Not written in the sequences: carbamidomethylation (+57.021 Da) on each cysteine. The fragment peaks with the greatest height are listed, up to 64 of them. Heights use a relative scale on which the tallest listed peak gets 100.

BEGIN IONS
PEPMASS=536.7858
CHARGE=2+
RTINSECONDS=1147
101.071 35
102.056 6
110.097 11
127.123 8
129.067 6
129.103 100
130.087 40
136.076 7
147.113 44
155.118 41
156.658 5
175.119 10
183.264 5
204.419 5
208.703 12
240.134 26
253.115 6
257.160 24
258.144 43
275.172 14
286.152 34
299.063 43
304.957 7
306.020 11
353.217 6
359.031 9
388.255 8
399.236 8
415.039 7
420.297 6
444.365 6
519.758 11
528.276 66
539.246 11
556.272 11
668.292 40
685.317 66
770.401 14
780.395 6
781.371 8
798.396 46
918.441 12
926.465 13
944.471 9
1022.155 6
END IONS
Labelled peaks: imm(Q) at 101.071, imm(E) at 102.056, a1 at 127.123, y1-H2O at 129.103, y1-NH3 at 130.087, y1 at 147.113, b1 at 155.118, y2-H2O at 257.160, y2-NH3 at 258.144, y2 at 275.172, y3 at 388.255, precursor-NH3²⁺ at 528.276, b5-NH3 at 539.246, b5 at 556.272, b6-NH3 at 668.292, b6 at 685.317, a7 at 770.401, b7-H2O at 780.395, b7-NH3 at 781.371, b7 at 798.396, y8 at 918.441, b8 at 926.465
Ranked matches:
#1 (+26)-KGQSEEIQK 0.75

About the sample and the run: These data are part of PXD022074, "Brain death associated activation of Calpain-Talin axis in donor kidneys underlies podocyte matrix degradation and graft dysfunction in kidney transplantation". Species: Homo sapiens. Recorded for this sample: run type: fraction series; material: kidney cortex biopsy, pooled; fraction: gel slice 20. Protease for the digest: trypsin. Recorded on Q Exactive HF.